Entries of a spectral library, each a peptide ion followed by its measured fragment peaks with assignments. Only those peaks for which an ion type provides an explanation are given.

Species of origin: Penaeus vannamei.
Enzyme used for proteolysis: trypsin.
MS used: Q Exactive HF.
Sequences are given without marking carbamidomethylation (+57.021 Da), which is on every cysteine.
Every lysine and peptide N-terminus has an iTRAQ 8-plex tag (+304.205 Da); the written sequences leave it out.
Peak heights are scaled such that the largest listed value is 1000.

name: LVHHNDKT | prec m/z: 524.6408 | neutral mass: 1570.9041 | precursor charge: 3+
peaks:
110.072 | 1000 [imm(H)]
247.129 | 27 [internal HH-CO]
252.109 | 64 [internal HN]
275.124 | 34 [internal HH]
305.210 | 148 [intact tag]
327.713 | 43 [b3 2+]
367.135 | 49 [internal HND]
390.299 | 58 [a1]
396.245 | 73 [b4 2+]
418.294 | 425 [b1]
450.743 | 29 [y5-H2O 2+]
451.242 | 31 [y5-H2O 2+ M+1]
453.265 | 80 [b5 2+]
459.749 | 253 [y5 2+]
489.368 | 48 [a2]
510.778 | 126 [b6 2+]
517.363 | 430 [b2]
518.968 | 70 [p-NH3 3+]
528.279 | 39 [y6 2+]
552.364 | 143 [y2]
626.429 | 167 [a3]
654.422 | 336 [b3]
667.393 | 92 [y3]
764.412 | 30 [y4-NH3]
781.432 | 191 [y4]
918.486 | 50 [y5]
Estimated confidence: 99%

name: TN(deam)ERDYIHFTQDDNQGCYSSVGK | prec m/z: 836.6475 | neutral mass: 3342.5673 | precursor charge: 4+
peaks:
110.071 | 198 [imm(H)]
133.043 | 167 [imm(C(cam))]
136.076 | 525 [imm(Y)]
451.312 | 338 [y1]
460.167 | 931 [internal TQDD]
508.333 | 1000 [y2]
521.282 | 381 [b2]
599.303 | 132 [b7 2+]
607.403 | 271 [y3]
667.833 | 242 [b8 2+]
685.646 | 127 [b14 3+]
694.436 | 306 [y4]
728.333 | 118 [b15 3+]
741.362 | 170 [b9 2+]
747.335 | 169 [b16 3+]
781.469 | 323 [y5]
944.530 | 124 [y6]
970.945 | 132 [b13 2+]
1027.965 | 101 [b14 2+]
Estimated confidence: 98%

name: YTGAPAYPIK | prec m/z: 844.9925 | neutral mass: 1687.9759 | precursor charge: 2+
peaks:
136.076 | 259 [imm(Y)]
169.097 | 83 [internal AP]
305.209 | 385 [intact tag]
332.161 | 102 [internal PAY]
440.278 | 254 [a1]
451.316 | 929 [y1]
468.274 | 833 [b1]
551.312 | 109 [b2-H2O]
569.322 | 193 [b2]
608.333 | 109 [b3-H2O]
626.343 | 452 [b3]
661.453 | 1000 [y3]
669.387 | 313 [a4]
697.380 | 912 [b4]
824.520 | 198 [y4]
837.480 | 78 [a6]
865.468 | 377 [b6]
992.614 | 418 [y6]
1000.537 | 166 [a7]
1028.528 | 395 [b7]
1221.717 | 97 [y9]
Estimated confidence: 99%